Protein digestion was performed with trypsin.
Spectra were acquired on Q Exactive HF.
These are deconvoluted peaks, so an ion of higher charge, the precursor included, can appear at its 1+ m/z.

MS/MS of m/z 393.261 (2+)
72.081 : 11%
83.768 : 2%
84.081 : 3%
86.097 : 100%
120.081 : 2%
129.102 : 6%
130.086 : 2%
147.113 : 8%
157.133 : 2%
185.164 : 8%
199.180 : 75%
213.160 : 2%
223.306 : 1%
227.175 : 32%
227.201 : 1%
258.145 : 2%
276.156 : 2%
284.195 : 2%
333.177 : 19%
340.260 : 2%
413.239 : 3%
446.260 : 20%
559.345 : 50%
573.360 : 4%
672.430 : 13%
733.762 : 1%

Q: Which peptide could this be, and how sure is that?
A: LLLLGEK (very high, 99%)

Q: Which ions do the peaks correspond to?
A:
147.113 → y(1)+
276.156 → y(2)+
333.177 → y(3)+
446.260 → y(4)+
559.345 → y(5)+
672.430 → y(6)+
227.175 → b(2)+
340.260 → b(3)+
129.102 → y(1)-H2O+
130.086 → y(1)-NH3+
258.145 → y(2)-H2O+
199.180 → a(2)+
284.195 → LLG internal
413.239 → LLGE internal
84.081 → imm(K-NH3)
86.097 → imm(L/I)

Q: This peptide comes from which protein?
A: Similarity to chromosome condensation protein (Q9FHQ7), residues 739 to 745 (other genes whose proteins hold it: 6).